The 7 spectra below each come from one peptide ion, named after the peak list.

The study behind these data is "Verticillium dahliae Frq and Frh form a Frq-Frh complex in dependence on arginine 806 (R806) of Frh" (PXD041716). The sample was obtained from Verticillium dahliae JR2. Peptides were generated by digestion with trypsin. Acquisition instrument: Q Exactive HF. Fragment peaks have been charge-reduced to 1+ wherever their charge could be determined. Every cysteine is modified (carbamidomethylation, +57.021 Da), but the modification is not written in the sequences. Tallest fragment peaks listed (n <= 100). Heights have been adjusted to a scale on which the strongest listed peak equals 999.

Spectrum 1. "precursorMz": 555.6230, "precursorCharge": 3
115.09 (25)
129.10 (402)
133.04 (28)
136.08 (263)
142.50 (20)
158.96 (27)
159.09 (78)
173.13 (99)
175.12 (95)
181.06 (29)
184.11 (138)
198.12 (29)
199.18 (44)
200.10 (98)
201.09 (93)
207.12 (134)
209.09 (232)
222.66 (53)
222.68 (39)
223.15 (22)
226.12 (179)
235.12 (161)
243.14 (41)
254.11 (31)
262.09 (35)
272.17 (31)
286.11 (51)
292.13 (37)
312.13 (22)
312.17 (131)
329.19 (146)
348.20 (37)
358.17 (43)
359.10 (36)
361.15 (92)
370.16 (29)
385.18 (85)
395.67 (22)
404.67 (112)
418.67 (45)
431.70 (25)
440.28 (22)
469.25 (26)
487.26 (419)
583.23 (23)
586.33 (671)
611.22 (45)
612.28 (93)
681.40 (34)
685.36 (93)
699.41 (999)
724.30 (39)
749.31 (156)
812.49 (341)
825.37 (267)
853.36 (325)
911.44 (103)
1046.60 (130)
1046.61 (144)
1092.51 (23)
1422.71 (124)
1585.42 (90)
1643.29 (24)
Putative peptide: NKDTCPHIIVGTPGR
Estimated probability: 99%
Peak assignments: [(133.04, "imm(C(cam))"), (175.12, "y1"), (207.12, "PH-CO internal"), (226.12, "b2-NH3"), (235.12, "PH internal"), (243.14, "b2"), (262.09, "TC internal"), (312.17, "y3-NH3"), (329.19, "y3"), (348.20, "PHI internal"), (358.17, "b3"), (418.67, "b7-NH3++"), (469.25, "y5-H2O"), (487.26, "y5"), (586.33, "y6"), (681.40, "y7-H2O"), (699.41, "y7"), (812.49, "y8"), (825.37, "a7"), (853.36, "b7"), (1046.61, "y10"), (1422.71, "y13")]

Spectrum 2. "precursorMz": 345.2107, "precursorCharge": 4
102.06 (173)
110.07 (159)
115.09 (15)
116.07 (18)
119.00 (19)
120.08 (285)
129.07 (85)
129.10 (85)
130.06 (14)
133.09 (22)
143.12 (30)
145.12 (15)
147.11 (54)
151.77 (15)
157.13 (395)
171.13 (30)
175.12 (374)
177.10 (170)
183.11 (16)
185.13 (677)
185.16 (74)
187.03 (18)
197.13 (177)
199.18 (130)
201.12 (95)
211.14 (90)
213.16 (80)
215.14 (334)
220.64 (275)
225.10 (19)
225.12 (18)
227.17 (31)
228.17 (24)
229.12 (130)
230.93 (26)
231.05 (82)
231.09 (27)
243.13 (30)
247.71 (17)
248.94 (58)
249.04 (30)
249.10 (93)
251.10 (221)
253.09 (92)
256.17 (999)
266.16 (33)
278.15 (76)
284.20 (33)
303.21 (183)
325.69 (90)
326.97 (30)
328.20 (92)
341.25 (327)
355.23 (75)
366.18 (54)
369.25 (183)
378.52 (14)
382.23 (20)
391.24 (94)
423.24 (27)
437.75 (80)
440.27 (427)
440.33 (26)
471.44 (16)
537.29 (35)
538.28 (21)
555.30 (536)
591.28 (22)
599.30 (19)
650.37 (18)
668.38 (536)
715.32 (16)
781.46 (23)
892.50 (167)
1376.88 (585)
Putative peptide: LAAIVEIIDHKR
Estimated probability: 99%
Peak assignments: [(102.06, "imm(E)"), (110.07, "imm(H)"), (157.13, "a2"), (175.12, "y1"), (185.13, "b2"), (185.16, "IV-CO internal"), (199.18, "II-CO internal"), (201.12, "VE-CO internal"), (213.16, "IV internal"), (215.14, "EI-CO internal"), (220.64, "y3++"), (225.10, "DH-CO internal"), (225.12, "EI-H2O internal"), (227.17, "II internal"), (228.17, "a3"), (229.12, "VE internal"), (243.13, "EI internal"), (253.09, "DH internal"), (256.17, "b3"), (266.16, "HK internal"), (278.15, "y4++"), (284.20, "AIV internal"), (303.21, "y2"), (325.69, "y5-H2O++"), (341.25, "a4"), (355.23, "AAIV internal"), (366.18, "IDH internal"), (369.25, "b4"), (382.23, "y6-H2O++"), (391.24, "y6++"), (423.24, "y3-NH3"), (440.27, "y3"), (537.29, "y4-H2O"), (538.28, "y4-NH3"), (555.30, "y4"), (650.37, "y5-H2O"), (668.38, "y5"), (781.46, "y6"), (892.50, "y7-H2O")]

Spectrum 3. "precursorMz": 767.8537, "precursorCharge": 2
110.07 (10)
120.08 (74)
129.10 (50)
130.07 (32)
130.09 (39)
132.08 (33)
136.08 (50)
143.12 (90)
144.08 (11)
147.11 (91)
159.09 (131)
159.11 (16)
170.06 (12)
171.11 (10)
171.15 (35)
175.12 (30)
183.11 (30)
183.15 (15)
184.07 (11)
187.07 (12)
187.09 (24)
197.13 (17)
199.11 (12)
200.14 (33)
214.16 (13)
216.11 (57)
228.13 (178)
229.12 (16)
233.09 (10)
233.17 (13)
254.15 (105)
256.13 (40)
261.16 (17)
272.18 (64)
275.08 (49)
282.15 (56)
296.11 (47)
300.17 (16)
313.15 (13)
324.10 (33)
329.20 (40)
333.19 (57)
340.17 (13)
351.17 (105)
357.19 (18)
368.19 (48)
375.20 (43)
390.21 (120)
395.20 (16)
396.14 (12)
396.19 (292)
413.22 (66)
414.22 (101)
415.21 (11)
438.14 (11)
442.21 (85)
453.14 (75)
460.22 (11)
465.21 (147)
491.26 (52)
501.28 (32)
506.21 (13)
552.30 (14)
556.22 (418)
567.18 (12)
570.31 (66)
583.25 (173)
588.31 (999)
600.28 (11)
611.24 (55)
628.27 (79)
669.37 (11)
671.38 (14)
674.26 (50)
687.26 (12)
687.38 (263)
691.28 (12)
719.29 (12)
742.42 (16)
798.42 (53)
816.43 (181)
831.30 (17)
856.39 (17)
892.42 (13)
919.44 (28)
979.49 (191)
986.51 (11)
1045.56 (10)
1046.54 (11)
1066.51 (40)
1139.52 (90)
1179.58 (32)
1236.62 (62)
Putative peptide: [Gln->pyro-Glu]-QGLNCYEVPTGWK
Estimated probability: 99%
Peak assignments: [(129.10, "y1-H2O"), (130.09, "y1-NH3"), (136.08, "imm(Y)"), (143.12, "GL-CO internal"), (147.11, "y1"), (159.09, "imm(W)"), (171.11, "GL internal"), (197.13, "VP internal"), (199.11, "PT internal"), (200.14, "LN-CO internal"), (228.13, "LN internal"), (229.12, "EV internal"), (254.15, "a3"), (256.13, "PTG internal"), (275.08, "NC internal"), (282.15, "b3"), (296.11, "CY-CO internal"), (324.10, "CY internal"), (333.19, "y2"), (368.19, "a4"), (390.21, "y3"), (396.19, "b4"), (438.14, "NCY internal"), (442.21, "PTGW internal"), (453.14, "CYE internal"), (491.26, "y4"), (556.22, "b5"), (570.31, "y5-H2O"), (588.31, "y5"), (669.37, "y6-H2O"), (687.38, "y6"), (798.42, "y7-H2O"), (816.43, "y7"), (831.30, "b7-NH3"), (979.49, "y8"), (1139.52, "y9")]

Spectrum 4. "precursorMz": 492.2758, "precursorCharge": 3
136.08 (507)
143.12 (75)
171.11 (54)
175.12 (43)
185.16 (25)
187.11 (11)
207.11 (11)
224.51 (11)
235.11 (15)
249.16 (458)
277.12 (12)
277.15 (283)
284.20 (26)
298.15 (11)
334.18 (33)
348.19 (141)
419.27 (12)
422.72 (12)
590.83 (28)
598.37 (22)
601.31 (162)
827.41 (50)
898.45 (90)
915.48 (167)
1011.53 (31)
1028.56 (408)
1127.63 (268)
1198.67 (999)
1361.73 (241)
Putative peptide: LYAVIASRPGQSGR
Estimated probability: 99%
Peak assignments: [(136.08, "imm(Y)"), (143.12, "AV-CO internal"), (171.11, "AV internal"), (175.12, "y1"), (207.11, "YA-CO internal"), (235.11, "YA internal"), (249.16, "a2"), (277.15, "b2"), (284.20, "AVI internal"), (334.18, "YAV internal"), (348.19, "b3"), (422.72, "y8++"), (590.83, "y12-H2O++"), (601.31, "y6"), (827.41, "y8-NH3"), (898.45, "y9-NH3"), (915.48, "y9"), (1011.53, "y10-NH3"), (1028.56, "y10"), (1127.63, "y11"), (1198.67, "y12"), (1361.73, "y13")]

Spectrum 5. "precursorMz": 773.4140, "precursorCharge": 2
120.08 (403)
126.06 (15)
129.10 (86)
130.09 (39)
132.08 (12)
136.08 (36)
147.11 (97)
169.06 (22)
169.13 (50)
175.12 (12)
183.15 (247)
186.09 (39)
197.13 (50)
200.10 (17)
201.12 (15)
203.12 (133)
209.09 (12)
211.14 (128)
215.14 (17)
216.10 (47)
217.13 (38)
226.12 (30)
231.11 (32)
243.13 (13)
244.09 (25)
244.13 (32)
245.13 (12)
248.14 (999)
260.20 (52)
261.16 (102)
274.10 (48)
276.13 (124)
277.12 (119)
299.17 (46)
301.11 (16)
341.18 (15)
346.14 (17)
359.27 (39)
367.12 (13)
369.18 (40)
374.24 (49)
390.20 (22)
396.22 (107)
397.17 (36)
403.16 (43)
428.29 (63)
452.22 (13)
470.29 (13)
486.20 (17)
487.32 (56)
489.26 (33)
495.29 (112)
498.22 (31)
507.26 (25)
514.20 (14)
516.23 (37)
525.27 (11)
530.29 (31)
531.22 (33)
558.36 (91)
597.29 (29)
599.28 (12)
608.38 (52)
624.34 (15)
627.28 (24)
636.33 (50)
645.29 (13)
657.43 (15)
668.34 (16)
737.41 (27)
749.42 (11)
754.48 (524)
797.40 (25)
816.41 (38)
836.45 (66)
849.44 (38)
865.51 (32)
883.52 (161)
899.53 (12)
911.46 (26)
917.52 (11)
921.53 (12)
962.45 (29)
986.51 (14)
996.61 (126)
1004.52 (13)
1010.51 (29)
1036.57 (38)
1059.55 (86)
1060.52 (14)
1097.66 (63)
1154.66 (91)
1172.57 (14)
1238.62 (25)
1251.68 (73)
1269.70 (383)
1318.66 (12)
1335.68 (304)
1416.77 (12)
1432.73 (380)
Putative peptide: LPPSDSISIFDINK
Estimated probability: 99%
Peak assignments: [(120.08, "imm(F)"), (129.10, "y1-H2O"), (130.09, "y1-NH3"), (147.11, "y1"), (183.15, "a2"), (211.14, "b2"), (244.13, "y2-NH3"), (261.16, "y2"), (374.24, "y3"), (397.17, "PPSD internal"), (489.26, "y4"), (597.29, "b6"), (636.33, "y5"), (668.34, "y12++"), (749.42, "y6"), (797.40, "b8"), (836.45, "y7"), (1036.57, "y9"), (1172.57, "b11"), (1238.62, "y11"), (1318.66, "y12-NH3"), (1335.68, "y12"), (1432.73, "y13")]

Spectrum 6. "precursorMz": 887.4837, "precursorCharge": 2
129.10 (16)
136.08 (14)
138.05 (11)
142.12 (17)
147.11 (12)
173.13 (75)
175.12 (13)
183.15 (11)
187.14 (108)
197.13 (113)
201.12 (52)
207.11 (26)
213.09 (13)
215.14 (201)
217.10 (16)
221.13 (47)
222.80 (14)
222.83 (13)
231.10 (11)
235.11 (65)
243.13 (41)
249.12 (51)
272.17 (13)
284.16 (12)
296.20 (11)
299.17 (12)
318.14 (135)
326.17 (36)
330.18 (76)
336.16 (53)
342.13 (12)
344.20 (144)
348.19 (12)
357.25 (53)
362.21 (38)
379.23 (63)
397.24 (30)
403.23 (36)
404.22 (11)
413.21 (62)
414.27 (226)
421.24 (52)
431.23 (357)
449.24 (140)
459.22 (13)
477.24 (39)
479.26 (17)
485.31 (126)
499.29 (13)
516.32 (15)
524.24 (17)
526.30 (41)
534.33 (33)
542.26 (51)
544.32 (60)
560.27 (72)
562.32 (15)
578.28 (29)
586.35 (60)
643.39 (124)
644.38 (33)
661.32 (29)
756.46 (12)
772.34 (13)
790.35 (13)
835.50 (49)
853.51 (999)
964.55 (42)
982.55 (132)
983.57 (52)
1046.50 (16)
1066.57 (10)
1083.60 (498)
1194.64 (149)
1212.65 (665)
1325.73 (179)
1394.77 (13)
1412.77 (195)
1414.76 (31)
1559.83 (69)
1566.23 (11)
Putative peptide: ITFSIETEPLGTAGPLK
Estimated probability: 99%
Peak assignments: [(129.10, "y1-H2O"), (147.11, "y1"), (173.13, "SI-CO internal"), (187.14, "a2"), (197.13, "b2-H2O"), (201.12, "SI internal"), (207.11, "FS-CO internal"), (215.14, "b2"), (217.10, "FS-H2O internal"), (221.13, "TF-CO internal"), (235.11, "FS internal"), (243.13, "IE internal"), (249.12, "TF internal"), (318.14, "TFS-H2O internal"), (330.18, "FSI-H2O internal"), (336.16, "TFS internal"), (344.20, "b3-H2O"), (348.19, "FSI internal"), (357.25, "y3"), (362.21, "b3"), (397.24, "y4-NH3"), (414.27, "y4"), (421.24, "a4"), (431.23, "b4-H2O"), (449.24, "b4"), (477.24, "FSIE internal"), (485.31, "y5"), (534.33, "a5"), (544.32, "b5-H2O"), (562.32, "b5"), (586.35, "y6"), (756.46, "y8"), (835.50, "y9-H2O"), (853.51, "y9"), (964.55, "y10-H2O"), (982.55, "y10"), (1066.57, "y11-NH3"), (1083.60, "y11"), (1194.64, "y12-H2O"), (1212.65, "y12"), (1325.73, "y13"), (1412.77, "y14"), (1559.83, "y15")]

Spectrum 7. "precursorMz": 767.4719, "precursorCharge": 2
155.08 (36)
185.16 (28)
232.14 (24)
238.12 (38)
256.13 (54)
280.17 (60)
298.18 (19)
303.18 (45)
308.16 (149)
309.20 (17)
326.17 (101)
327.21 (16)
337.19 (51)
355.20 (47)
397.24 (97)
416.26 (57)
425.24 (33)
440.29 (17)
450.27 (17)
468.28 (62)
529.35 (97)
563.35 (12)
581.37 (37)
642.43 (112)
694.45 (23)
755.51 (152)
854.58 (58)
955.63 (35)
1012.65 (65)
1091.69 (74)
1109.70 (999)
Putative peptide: [Gln->pyro-Glu]-QTLVPGTVLILLAGR
Estimated probability: 99%
Peak assignments: [(155.08, "PG internal"), (232.14, "y2"), (238.12, "PGT-H2O internal"), (256.13, "PGT internal"), (298.18, "a3"), (303.18, "y3"), (308.16, "b3-H2O"), (326.17, "b3"), (355.20, "VPGT internal"), (397.24, "a4"), (416.26, "y4"), (425.24, "b4"), (468.28, "PGTVL internal"), (529.35, "y5"), (581.37, "PGTVLI internal"), (642.43, "y6"), (755.51, "y7"), (854.58, "y8"), (955.63, "y9"), (1012.65, "y10"), (1091.69, "y11-H2O"), (1109.70, "y11")]